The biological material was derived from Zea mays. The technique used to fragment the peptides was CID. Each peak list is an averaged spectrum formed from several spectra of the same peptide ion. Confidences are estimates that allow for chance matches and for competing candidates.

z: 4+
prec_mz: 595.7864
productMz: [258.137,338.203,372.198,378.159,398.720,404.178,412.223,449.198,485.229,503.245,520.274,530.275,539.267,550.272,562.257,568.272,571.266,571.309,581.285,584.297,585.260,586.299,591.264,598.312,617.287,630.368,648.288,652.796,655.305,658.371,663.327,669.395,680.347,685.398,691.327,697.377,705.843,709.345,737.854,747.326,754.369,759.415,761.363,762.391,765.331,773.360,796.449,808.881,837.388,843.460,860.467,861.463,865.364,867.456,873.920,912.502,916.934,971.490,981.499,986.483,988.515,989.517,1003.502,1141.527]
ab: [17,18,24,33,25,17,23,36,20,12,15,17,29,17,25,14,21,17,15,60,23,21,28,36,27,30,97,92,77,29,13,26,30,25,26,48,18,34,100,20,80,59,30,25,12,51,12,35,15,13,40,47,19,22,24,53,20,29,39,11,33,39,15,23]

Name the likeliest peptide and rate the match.
VYDAVSEAAGIYC[+57.0215]NLVNEHGAK, 0.99

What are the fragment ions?
737.854 (y13²⁺), 652.796 (y11²⁺), 754.369 (y7), 655.305 (y6), 773.360 (y14²⁺), 981.499 (y9), 449.198 (b4), 808.881 (y15²⁺), 709.345 (y12²⁺), 378.159 (b3), 591.264 (prec-H2O⁴⁺), 617.287 (b6-H2O), 562.257 (y10-H2O²⁺), 1141.527 (y10), 412.223 (y4), 867.456 (y8), 571.266 (y10²⁺), 916.934 (y17²⁺), 258.137 (y3-NH3)

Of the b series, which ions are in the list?
b3 and b4.

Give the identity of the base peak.
The signal at m/z 737.854 corresponds to y13²⁺, namely the last 13 residues (GIYCNLVNEHGAK), charge 2+.

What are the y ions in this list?
y4, y6, y7, y8, y9, y10, y11, y12, y13, y14, y15 and y17.